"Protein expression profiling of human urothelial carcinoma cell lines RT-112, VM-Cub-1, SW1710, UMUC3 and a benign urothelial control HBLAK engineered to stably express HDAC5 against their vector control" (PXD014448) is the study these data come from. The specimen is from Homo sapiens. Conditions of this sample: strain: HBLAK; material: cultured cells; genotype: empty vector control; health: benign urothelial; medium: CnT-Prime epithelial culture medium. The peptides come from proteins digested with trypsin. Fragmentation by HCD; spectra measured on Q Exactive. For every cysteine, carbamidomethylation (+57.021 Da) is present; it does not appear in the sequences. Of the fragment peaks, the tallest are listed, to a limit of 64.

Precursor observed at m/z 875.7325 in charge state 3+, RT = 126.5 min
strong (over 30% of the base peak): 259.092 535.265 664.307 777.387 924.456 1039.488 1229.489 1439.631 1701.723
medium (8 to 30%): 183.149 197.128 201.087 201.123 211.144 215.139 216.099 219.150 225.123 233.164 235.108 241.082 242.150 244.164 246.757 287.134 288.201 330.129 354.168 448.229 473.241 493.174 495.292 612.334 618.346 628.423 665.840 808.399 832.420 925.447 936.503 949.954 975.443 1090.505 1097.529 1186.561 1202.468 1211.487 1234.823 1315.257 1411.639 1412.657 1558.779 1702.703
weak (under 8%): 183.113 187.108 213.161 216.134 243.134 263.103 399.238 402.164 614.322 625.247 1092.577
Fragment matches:
- 183.149: int PL-CO
- 197.128: a2
- 211.144: int PL
- 215.139: int LE-CO
- 225.123: b2
- 235.108: int FD-CO
- 241.082: int EE-H2O
- 243.134: int LE
- 259.092: int EE
- 263.103: int FD
- 288.201: y2
- 354.168: b3
- 448.229: y3
- 473.241: int PLFD
- 535.265: y4
- 664.307: y5
- 777.387: y6
- 924.456: y7
- 949.954: y16^2
- 1039.488: y8
- 1186.561: y9
- 1211.487: b11-H2O
- 1229.489: b11
- 1411.639: a13
- 1439.631: b13
- 1701.723: b15
Proposed peptide: (pyro)-QLEEEDGSRDSPLFDFIESCLR, probability 0.99
Molecular formula: C112H169N29O42S
Monoisotopic mass: 2624.1701 Da
Matched intensity: 62%
Backbone bonds with an ion: 12 of 21
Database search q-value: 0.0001
Source protein: Coatomer subunit gamma-1 (COPG1, Q9Y678)
Protein positions: 239-260
Precursor neutral mass: 2624.176 Da